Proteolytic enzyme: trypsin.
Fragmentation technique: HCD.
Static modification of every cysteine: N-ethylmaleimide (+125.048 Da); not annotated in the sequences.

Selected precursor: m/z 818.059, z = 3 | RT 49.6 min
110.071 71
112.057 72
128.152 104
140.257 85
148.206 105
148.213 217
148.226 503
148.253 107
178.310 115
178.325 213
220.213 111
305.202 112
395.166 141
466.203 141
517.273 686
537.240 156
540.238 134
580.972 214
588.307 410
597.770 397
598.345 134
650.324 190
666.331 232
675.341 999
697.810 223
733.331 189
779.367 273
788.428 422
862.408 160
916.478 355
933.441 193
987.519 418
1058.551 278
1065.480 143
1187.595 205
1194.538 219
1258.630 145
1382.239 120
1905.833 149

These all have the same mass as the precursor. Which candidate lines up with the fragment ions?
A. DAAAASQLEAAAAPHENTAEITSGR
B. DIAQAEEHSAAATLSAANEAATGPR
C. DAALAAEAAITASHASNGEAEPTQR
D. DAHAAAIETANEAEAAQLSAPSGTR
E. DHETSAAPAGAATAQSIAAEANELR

Answer: D
Matched b and y ion counts: 0 for A, 3 for B, 0 for C, 19 for D and 1 for E.

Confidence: 0.99
Assigned peaks: y5 517.273; y6 588.307; y7 675.341; y8 788.428; y9 916.478; y10 987.519; y11 1058.551; y12 1187.595; y13 1258.630; b4 395.166; b5 466.203; b6 537.240; b7 650.324; b8 779.367; b11 1065.480; b12 1194.538; b12++ 597.770; b14++ 697.810; b15++ 733.331; b9-H2O 862.408; b10-H2O 933.441; imm. H 110.071